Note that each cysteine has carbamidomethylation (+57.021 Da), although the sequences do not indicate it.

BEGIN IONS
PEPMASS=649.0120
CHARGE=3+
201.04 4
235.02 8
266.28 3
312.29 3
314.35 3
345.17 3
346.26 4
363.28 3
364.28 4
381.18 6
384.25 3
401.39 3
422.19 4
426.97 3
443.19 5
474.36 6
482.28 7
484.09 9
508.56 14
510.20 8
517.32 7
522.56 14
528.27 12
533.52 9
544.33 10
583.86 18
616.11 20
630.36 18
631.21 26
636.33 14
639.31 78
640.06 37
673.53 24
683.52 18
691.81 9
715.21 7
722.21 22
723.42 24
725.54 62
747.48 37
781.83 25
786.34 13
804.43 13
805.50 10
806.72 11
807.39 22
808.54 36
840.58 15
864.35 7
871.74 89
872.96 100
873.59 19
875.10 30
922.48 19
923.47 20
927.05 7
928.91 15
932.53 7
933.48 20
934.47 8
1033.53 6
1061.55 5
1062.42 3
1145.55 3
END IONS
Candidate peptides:
1. VTEGLVDVILYHQPDDK[+4.0251] (99%)
PTMs: a SILAC label on K17 | Formula: C87H133[2H]4N21O29 | Monoisotopic mass: 1944.0142 Da | Error: -0.0 ppm | Matched intensity: 29% | Bond coverage: 7 of 16 | From protein: Heterogeneous nuclear ribonucleoprotein R (HNRNPR, O43390) | Location: 269-285 | Protein's organism: Homo sapiens | Order not fixed by the main ion series: G4-L5, V6-I9, L10-P14, D16-K17
Fragment matches:
266.28	y2
381.18	y3
510.20	y8²⁺
723.42	y12²⁺
808.54	y14²⁺
872.96	y15²⁺
923.47	y16²⁺
201.04	b2
840.58	b15²⁺
312.29	b3-H2O
482.28	b5-H2O
725.54	b13-H2O²⁺
616.11	y16³⁺ or y10²⁺

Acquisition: Biological source: Homo sapiens. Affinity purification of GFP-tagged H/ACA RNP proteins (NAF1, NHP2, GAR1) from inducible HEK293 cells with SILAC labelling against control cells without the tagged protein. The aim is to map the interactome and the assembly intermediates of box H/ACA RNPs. Sample conditions: strain: Flp-In T-REx 293; material: cells; time: 3 h induction. The sample was digested using trypsin. Instrument for these spectra: LTQ Orbitrap Elite. Fragment m/z values are accurate only to about 0.5.